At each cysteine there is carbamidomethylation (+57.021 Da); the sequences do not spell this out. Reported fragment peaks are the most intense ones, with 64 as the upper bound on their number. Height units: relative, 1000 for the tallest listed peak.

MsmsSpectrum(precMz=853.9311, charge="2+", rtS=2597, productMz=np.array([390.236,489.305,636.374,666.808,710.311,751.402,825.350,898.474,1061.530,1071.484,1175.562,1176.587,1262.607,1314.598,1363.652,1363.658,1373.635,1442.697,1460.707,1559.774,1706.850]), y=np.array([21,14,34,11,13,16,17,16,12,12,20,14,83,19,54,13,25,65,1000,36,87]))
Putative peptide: FVPTSGGYFDFVKN(+0.98)K
ID confidence: 95%
Calculated monoisotopic mass: 1705.8352 Da
Share of listed intensity explained: 93%
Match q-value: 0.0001
From protein: RHS repeat-associated core domain-containing protein (D1632_15395, A0A3M7L9P9)
Location: 782-796
Observed mass: 1705.848 Da
Stretches of unproven order: K13-K15
Peak labels:
m/z 1460.707: y13
m/z 1706.850: p
m/z 1262.607: y11
m/z 1442.697: y13-H2O
m/z 1363.652: y12
m/z 1559.774: y14
m/z 636.374: y5
m/z 390.236: y3
m/z 1175.562: y10
m/z 898.474: y7
m/z 751.402: y6
m/z 489.305: y4
m/z 1071.484: b10
m/z 1061.530: y8

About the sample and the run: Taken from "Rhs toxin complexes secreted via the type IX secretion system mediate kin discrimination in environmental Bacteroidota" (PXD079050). Origin (species): Chryseobacterium nematophagum. Conditions of this sample: material: culture supernatant (secreted proteins); genotype: wild type; time: overnight culture; extract: TCA precipitation. Protease used: trypsin. What were the spectra measured on? timsTOF HT.